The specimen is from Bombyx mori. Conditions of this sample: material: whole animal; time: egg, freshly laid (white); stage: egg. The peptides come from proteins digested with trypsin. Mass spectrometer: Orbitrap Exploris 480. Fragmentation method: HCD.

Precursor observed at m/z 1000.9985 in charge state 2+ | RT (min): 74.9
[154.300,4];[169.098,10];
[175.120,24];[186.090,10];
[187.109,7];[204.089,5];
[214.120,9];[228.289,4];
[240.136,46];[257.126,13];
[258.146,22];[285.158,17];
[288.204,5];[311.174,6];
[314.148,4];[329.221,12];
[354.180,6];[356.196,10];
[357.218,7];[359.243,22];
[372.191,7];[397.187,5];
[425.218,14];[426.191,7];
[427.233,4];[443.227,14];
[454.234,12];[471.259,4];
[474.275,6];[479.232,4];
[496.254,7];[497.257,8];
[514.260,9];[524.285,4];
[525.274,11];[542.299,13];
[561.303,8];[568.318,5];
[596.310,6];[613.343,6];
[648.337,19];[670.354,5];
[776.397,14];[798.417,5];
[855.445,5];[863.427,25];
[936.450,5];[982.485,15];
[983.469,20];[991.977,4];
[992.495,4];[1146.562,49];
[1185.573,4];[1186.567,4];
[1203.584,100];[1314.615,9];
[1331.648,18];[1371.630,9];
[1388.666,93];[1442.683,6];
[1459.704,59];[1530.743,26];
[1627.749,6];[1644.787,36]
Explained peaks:
175.120 y1
288.204 y2
359.243 y3
474.275 y4
561.303 y5
648.337 y6
776.397 y7
863.427 y8
1146.562 y10
1203.584 y11
1331.648 y12
1388.666 y13
1459.704 y14
1530.743 y15
1644.787 y16
187.109 b2
258.146 b3
357.218 b4
471.259 b5
542.299 b6
670.354 b8
798.417 b9
855.445 b10
1185.573 y11-H2O
1186.567 y11-NH3
1314.615 y12-NH3
1371.630 y13-NH3
1442.683 y14-NH3
1627.749 y16-NH3
169.098 b2-H2O
240.136 b3-H2O
454.234 b5-NH3
524.285 b6-H2O
525.274 b6-NH3
596.310 b7-NH3
329.221 a4
992.495 parent-NH3^2
186.090 internal NA
214.120 internal VN
257.126 internal NAA
285.158 internal AVN
314.148 internal NAAG
356.196 internal AVNA
372.191 internal SAVN
Peptide: VSAVNAAGQGPWSQSSDAIR
Confidence: 0.99
Lower-ranked matches: none in contention
Formula: C84H133N27O30; Calculated monoisotopic mass: 1999.9712 Da; Mass error: +5.6 ppm; Share of listed intensity explained: 84%; Bond coverage: 17 of 19